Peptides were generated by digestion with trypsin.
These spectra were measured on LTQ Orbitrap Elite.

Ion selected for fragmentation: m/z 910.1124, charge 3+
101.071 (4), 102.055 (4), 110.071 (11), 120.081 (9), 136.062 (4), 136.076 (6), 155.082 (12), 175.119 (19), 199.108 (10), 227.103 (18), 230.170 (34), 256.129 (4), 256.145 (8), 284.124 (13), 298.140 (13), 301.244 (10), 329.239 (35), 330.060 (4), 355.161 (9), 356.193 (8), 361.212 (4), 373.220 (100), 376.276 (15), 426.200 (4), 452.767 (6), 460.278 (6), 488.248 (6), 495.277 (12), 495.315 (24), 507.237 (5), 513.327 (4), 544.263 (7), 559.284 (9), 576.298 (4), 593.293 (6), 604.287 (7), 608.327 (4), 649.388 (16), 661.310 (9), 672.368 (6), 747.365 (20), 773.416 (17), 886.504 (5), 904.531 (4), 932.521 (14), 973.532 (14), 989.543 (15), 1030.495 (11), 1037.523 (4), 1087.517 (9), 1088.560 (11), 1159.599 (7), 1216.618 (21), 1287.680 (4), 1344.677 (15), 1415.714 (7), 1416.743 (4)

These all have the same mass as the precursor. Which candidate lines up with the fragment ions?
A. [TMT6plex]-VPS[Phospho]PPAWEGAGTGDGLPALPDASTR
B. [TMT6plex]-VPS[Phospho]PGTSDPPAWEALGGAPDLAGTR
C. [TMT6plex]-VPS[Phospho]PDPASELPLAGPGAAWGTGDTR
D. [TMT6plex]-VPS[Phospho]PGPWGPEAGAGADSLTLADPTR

[TMT6plex]-VPS[Phospho]PGPWGPEAGAGADSLTLADPTR, labeled D.

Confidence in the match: 99%
Annotation: 102.055 = imm. E, 155.082 = PG internal, 175.119 = y1+, 199.108 = PT internal, 227.103 = PE internal, 230.170 = intact tag, 284.124 = GPE internal, 298.140 = PEA internal, 301.244 = a1+, 329.239 = b1+, 355.161 = GPEA internal, 356.193 = y3-NH3+, 373.220 = y3+, 426.200 = PEAGA internal, 488.248 = y4+, 495.315 = b3-H3PO4+, 559.284 = y5+, 593.293 = b3+, 649.388 = b5-H3PO4+, 672.368 = y6+, 747.365 = b5+, 773.416 = y7+, 886.504 = y8+, 932.521 = b7-H3PO4+, 973.532 = y9+, 989.543 = b8-H3PO4+, 1030.495 = b7+, 1087.517 = b8+, 1088.560 = y10+, 1159.599 = y11+, 1216.618 = y12+, 1344.677 = y14+, 1415.714 = y15+